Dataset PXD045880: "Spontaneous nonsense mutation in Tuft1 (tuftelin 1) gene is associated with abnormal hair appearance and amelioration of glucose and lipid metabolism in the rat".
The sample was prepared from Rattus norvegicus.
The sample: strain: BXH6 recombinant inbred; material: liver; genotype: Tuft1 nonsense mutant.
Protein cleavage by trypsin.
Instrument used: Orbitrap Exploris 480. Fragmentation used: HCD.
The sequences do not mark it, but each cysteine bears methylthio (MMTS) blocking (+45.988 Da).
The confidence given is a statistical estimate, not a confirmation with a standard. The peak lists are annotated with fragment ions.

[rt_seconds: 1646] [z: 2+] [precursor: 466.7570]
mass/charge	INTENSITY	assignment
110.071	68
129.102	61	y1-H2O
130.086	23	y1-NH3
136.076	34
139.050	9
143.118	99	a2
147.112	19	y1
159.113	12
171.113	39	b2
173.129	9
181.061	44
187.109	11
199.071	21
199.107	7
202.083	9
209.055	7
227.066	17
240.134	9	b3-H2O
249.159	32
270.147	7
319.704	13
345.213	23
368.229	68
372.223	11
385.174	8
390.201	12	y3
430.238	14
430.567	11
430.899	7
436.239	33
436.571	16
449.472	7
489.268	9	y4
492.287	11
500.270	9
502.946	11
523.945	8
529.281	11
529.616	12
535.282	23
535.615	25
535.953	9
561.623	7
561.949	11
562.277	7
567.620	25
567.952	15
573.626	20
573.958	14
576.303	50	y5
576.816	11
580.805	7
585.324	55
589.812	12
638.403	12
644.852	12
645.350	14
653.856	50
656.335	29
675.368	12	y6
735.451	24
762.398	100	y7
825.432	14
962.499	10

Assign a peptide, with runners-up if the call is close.
#1 AVSVSVQDK	0.99